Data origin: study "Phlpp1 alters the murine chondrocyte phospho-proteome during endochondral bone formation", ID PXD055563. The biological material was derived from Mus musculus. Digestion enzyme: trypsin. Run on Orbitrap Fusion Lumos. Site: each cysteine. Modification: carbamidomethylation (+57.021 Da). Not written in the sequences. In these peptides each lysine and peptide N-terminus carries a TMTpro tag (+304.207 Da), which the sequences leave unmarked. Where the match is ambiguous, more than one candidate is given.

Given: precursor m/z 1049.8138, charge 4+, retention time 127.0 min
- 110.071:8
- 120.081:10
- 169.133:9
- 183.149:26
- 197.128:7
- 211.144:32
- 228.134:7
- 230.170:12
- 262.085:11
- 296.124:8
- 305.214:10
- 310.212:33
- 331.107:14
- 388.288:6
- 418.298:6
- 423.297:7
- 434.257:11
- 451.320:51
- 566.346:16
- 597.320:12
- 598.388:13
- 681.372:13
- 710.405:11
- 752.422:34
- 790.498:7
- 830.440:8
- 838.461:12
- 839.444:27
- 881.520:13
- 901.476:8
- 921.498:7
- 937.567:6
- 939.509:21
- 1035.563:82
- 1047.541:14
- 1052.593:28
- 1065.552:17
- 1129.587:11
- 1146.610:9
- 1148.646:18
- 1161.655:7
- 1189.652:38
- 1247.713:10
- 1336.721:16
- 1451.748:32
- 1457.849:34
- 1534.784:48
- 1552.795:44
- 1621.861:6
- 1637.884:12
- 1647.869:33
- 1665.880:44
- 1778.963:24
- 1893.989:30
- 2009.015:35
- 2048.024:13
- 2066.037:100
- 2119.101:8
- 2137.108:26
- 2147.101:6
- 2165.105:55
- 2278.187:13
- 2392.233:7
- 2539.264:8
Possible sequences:
1) EYLQTLHFDTLLDDGVINM[Oxidation]SIPIVLPVSADDK: 0.99
Mods: oxidation on M19; Chemical formula: C177[13C]14H305N39[15N]4O59S; Monoisotopic mass: 4195.2260 Da; Precursor mass error: +0.0 ppm; Share of listed intensity explained: 85%; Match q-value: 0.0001; Source protein: 3'-phosphoadenosine 5'-phosphosulfate synthase 2 (Papss2, A0A494BB18); Precursor neutral mass: 4195.226 Da; Order not shown by the fragments: S20-I21, P22-I23, P26-V27, S28-A29
What each peak is: 2066.037 (b15), 1035.563 (y7), 2165.105 (b16), 451.320 (y1), 1534.784 (b10-H2O), 1552.795 (b10), 1665.880 (b11), 1189.652 (b7), 2009.015 (b14), 1457.849 (y11), 310.212 (int. PIV), 1647.869 (b11-H2O), 211.144 (int. IP), 1451.748 (b9), 1893.989 (b13), 1052.593 (b6), 839.444 (y5), 2137.108 (a16), 183.149 (int. IP-CO), 1778.963 (b12), 939.509 (b5), 1148.646 (y8), 1336.721 (b8), 566.346 (y2), 681.372 (y3), 2278.187 (b17), 2048.024 (b15-H2O), 1637.884 (a11), 838.461 (b4), 597.320 (b2), 710.405 (b3), 434.257 (b1), 262.085 (int. NM[Oxidation]), 305.214 (tag ion), 120.081 (imm(F)), 1247.713 (y9), 169.133 (int. PV-CO), 110.071 (imm(H)), 2539.264 (b19), 1161.655 (a7), 423.297 (int. IPIV), 197.128 (int. PV), 2392.233 (b18), 228.134 (int. IN), 921.498 (b5-H2O), 2147.101 (b16-H2O)